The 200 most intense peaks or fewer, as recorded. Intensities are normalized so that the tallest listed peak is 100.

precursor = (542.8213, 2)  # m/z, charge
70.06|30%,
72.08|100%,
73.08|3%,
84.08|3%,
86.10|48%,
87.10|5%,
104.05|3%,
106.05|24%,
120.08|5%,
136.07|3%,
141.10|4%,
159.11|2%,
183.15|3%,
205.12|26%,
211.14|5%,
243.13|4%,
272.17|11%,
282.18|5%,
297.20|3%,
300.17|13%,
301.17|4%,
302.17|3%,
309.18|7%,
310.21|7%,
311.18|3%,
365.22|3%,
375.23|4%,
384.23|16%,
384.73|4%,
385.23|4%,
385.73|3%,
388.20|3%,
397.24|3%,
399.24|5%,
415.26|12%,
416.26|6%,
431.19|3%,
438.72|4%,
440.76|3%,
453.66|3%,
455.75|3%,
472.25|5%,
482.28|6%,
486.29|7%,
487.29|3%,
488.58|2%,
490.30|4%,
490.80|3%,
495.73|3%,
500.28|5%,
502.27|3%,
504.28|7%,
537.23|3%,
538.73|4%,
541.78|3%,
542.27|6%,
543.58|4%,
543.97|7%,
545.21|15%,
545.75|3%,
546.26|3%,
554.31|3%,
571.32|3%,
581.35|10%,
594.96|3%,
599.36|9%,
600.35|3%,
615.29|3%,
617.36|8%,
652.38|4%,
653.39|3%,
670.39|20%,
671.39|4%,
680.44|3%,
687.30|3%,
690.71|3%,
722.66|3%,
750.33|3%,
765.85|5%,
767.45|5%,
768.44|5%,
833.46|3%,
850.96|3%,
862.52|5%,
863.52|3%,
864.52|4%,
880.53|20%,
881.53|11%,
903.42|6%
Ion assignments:
70.06,immonium P
72.08,immonium V
73.08,immonium V+i
86.10,immonium L/I
87.10,immonium L/I+i
106.05,y1
183.15,PI-CO internal
205.12,y2
211.14,PI internal
272.17,a2
282.18,API internal
300.17,b2
310.21,PIV internal
397.24,y4-H2O
399.24,b3
415.26,y4
416.26,y4+i
482.28,b4-H2O
486.29,y5
487.29,y5+i
500.28,b4
581.35,b5-H2O
599.36,b5
600.35,b5+i
652.38,b6-H2O
653.39,b6-H2O+i
670.39,b6
671.39,b6+i
767.45,b7
862.52,b8-H2O
863.52,b8-H2O+i
880.53,b8
881.53,b8+i
Suggested sequence: LWVTVAPIVS
ID confidence: 99%
Modifications: none; Molecular formula: C53H85N11O13; Share of listed intensity explained: 65%; Cleavages seen: 8 of 9; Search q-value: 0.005; Neutral mass: 1083.628 Da; Specificity: one end was not made by the enzyme; Order taken from the database: L1-W2

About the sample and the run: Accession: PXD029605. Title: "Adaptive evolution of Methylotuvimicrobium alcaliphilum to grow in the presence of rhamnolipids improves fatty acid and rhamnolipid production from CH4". This one is from Methylotuvimicrobium alcaliphilum 20Z. Sample conditions: material: cells; medium: Pi medium with methane. The digesting enzyme was trypsin. MS used: 6550 iFunnel Q-TOF LC/MS.